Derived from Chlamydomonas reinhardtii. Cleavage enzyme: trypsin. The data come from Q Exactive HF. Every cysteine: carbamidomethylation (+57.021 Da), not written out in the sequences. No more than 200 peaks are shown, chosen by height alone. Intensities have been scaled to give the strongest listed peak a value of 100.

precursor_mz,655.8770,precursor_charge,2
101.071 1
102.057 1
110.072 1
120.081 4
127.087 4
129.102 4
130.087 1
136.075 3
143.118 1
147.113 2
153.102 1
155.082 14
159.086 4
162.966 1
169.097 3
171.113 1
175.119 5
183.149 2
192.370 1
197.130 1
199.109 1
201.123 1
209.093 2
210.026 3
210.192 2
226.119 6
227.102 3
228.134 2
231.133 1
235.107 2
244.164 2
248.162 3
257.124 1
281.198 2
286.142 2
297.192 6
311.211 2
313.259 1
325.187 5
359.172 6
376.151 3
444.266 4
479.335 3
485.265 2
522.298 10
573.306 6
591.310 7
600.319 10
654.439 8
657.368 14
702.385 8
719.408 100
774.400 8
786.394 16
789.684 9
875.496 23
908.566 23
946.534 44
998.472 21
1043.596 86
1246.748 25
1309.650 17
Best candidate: GPIPAGVPNFLTK - 0.99
PTMs: none | Error: +0.0 ppm | Explained intensity: 60% | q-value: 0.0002 | Protein: FAS1 domain-containing protein (CHLRE_09g393450v5, A0A2K3DDB9) | Taxon: Chlamydomonas reinhardtii | Neutral mass: 1309.739 Da
Interpreted peaks: 147.113 is y1+ +K | 248.162 is y2+ +T | 719.408 is y6+ | 875.496 is y8+ +GV | 946.534 is y9+ +A | 1043.596 is y10+ +P | 522.298 is y10++ | 155.082 is b2+ +GP | 129.102 is y1-H2O+ | 130.087 is y1-NH3+ | 231.133 is y2-NH3+ | 702.385 is y6-NH3+ | 127.087 is a2+ | 169.097 is int PA | 197.130 is int VP | 226.119 is int PAG | 228.134 is int AGV | 325.187 is int PAGV | 359.172 is int PNF | 573.306 is int PNFLT | 120.081 is immonium F